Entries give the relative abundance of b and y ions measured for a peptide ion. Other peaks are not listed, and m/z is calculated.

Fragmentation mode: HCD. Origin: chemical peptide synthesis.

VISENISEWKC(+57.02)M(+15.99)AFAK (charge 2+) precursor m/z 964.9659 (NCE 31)
147.113	31	y(1)
213.160	76	b(2)
218.150	47	y(2)
300.192	26	b(3)
365.218	34	y(3)
429.234	10	b(4)
436.255	20	y(4)
543.277	47	b(5)
583.291	13	y(5)
637.289	12	y(10)(2+)
656.361	29	b(6)
693.831	9	y(11)(2+)
743.321	44	y(6)
750.852	22	y(12)(2+)
815.374	15	y(13)(2+)
858.890	58	y(14)(2+)
871.416	44	y(7)
872.436	9	b(8)
915.432	15	y(15)(2+)
1057.496	53	y(8)
1058.515	9	b(9)
1186.538	23	y(9)
1273.570	100	y(10)
1346.641	4	b(11)
1386.654	20	y(11)
1500.697	19	y(12)
1564.713	8	b(13)
1629.740	5	y(13)
1716.772	23	y(14)

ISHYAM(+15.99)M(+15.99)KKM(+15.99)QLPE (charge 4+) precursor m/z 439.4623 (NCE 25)
148.060	25	y(1)
201.123	6	b(2)
245.113	100	y(2)
338.182	6	b(3)
360.163	5	b(6)(2+)
433.680	3	b(7)(2+)
466.551	9	b(11)(3+)
497.728	1	b(8)(2+)
501.246	3	b(4)
504.245	37	b(12)(3+)
518.909	3	y(12)(3+)
536.596	17	b(13)(3+)
547.919	56	y(13)(3+)
572.283	2	b(5)
627.798	2	y(10)(2+)
699.322	23	b(11)(2+)
709.330	5	y(11)(2+)
719.318	1	b(6)
755.864	1	b(12)(2+)

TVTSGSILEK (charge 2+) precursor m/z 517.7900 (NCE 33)
147.113	50	y(1)
201.123	55	b(2)
276.155	7	y(2)
302.171	3	b(3)
389.239	24	y(3)
446.225	9	b(5)
502.324	5	y(4)
589.356	4	y(5)
646.377	20	y(6)
733.409	26	y(7)
834.457	100	y(8)
888.467	4	b(9)

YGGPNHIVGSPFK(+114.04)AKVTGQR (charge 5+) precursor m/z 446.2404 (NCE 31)
175.119	14	y(1)
221.092	11	b(2)
278.114	5	b(3)
303.178	5	y(2)
313.638	5	b(6)(2+)
344.709	6	y(6)(2+)
360.199	26	y(3)
380.227	13	y(7)(2+)
415.907	39	y(10)(3+)
419.714	4	b(8)(2+)
448.225	4	b(9)(2+)
461.247	61	y(4)
491.741	7	b(10)(2+)
501.296	82	y(8)(2+)
560.315	44	y(5)
574.830	51	y(9)(2+)
618.343	5	y(16)(3+)
623.357	100	y(10)(2+)
626.268	12	b(6)
650.694	13	y(17)(3+)
666.873	13	y(11)(2+)
688.410	34	y(6)
695.383	40	y(12)(2+)
739.352	7	b(7)
744.918	13	y(13)(2+)
759.447	39	y(7)
895.442	4	b(9)
982.474	6	b(10)
1001.585	8	y(8)

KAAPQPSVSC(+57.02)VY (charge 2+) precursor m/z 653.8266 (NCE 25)
182.081	70	y(1)
200.139	5	b(2)
271.176	32	b(3)
281.150	51	y(2)
340.690	3	b(7)(2+)
368.229	3	b(4)
390.224	10	b(8)(2+)
433.740	10	b(9)(2+)
441.180	12	y(3)
496.288	100	b(5)
513.755	45	b(10)(2+)
528.212	14	y(4)
563.290	85	b(11)(2+)
593.341	5	b(6)
680.373	7	b(7)
714.313	1	y(6)
779.441	58	b(8)
811.365	56	y(7)
866.473	25	b(9)
1026.504	82	b(10)
1036.477	18	y(9)
1107.514	4	y(10)
1125.572	47	b(11)

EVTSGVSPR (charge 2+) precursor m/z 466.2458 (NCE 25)
175.119	2	y(1)
229.118	29	b(2)
272.172	13	y(2)
301.666	6	y(6)(2+)
330.166	4	b(3)
352.190	23	y(7)(2+)
359.204	65	y(3)
401.725	1	y(8)(2+)
458.272	20	y(4)
474.219	1	b(5)
515.294	72	y(5)
602.326	62	y(6)
703.373	100	y(7)

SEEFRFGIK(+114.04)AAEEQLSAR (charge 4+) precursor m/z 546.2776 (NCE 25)
175.119	10	y(1)
217.082	76	b(2)
223.640	5	y(4)(2+)
246.156	9	y(2)
333.188	100	y(3)
346.124	10	b(3)
352.190	3	y(6)(2+)
446.272	94	y(4)
450.898	3	b(11)(3+)
536.927	16	b(13)(3+)
574.331	39	y(5)
608.818	20	y(10)(2+)
612.995	20	y(15)(3+)
649.294	10	b(5)
656.010	92	y(16)(3+)
665.360	5	y(11)(2+)
675.844	7	b(11)(2+)
699.024	5	y(17)(3+)
703.373	27	y(6)
740.365	16	b(12)(2+)
767.405	7	y(13)(2+)
804.886	17	b(13)(2+)
832.416	15	y(7)
853.384	9	b(7)
868.916	26	b(14)(2+)
903.453	16	y(8)
966.468	13	b(8)
974.490	15	y(9)

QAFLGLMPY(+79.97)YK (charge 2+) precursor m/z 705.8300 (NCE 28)
147.113	2	y(1)
200.103	19	b(2)
310.176	4	y(2)
347.171	31	b(3)
460.255	3	b(4)
553.206	5	y(3)
630.361	2	b(6)
650.259	100	y(4)
761.401	1	b(7)
781.299	41	y(5)
894.383	10	y(6)
951.405	69	y(7)
1064.489	25	y(8)
1211.557	22	y(9)
1282.594	4	y(10)

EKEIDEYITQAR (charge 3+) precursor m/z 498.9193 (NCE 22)
175.119	1	y(1)
238.135	11	y(4)(2+)
246.156	6	y(2)
294.677	13	y(5)(2+)
372.674	1	b(6)(2+)
374.215	15	y(3)
376.208	6	y(6)(2+)
454.206	7	b(7)(2+)
475.262	100	y(4)
510.748	3	b(8)(2+)
561.272	3	b(9)(2+)
588.346	32	y(5)
615.298	2	b(5)
744.341	11	b(6)
751.410	5	y(6)
907.404	24	b(7)
1020.488	3	b(8)

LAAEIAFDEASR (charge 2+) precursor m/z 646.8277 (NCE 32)
175.119	17	y(1)
185.128	51	b(2)
256.166	25	b(3)
262.151	3	y(2)
333.188	6	y(3)
385.208	37	b(4)
454.727	1	y(8)(2+)
462.231	21	y(4)
498.292	4	b(5)
569.329	2	b(6)
577.258	19	y(5)
724.326	49	y(6)
795.363	100	y(7)
831.425	2	b(8)
908.447	47	y(8)
1037.490	19	y(9)
1108.527	29	y(10)
1179.564	8	y(11)

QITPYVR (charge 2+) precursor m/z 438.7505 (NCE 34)
175.119	38	y(1)
242.150	4	b(2)
267.655	33	y(4)(2+)
274.187	13	y(2)
318.179	1	y(5)(2+)
343.198	1	b(3)
437.251	34	y(3)
534.303	100	y(4)
635.351	57	y(5)
748.435	6	y(6)

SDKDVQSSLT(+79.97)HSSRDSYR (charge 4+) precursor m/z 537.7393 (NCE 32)
175.119	15	y(1)
203.066	21	b(2)
336.493	20	y(8)(3+)
425.214	16	y(3)
435.707	24	y(7)(2+)
446.188	36	b(4)
504.236	100	y(8)(2+)
545.257	62	b(5)
568.256	12	y(14)(3+)
651.285	14	y(10)(2+)
673.315	18	b(6)
694.801	18	y(11)(2+)
738.317	40	y(12)(2+)
847.379	15	b(8)

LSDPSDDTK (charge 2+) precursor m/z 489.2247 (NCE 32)
201.123	16	b(2)
248.160	14	y(2)
331.653	8	y(6)(2+)
363.187	8	y(3)
565.246	11	y(5)
662.299	100	y(6)
777.326	24	y(7)
864.358	34	y(8)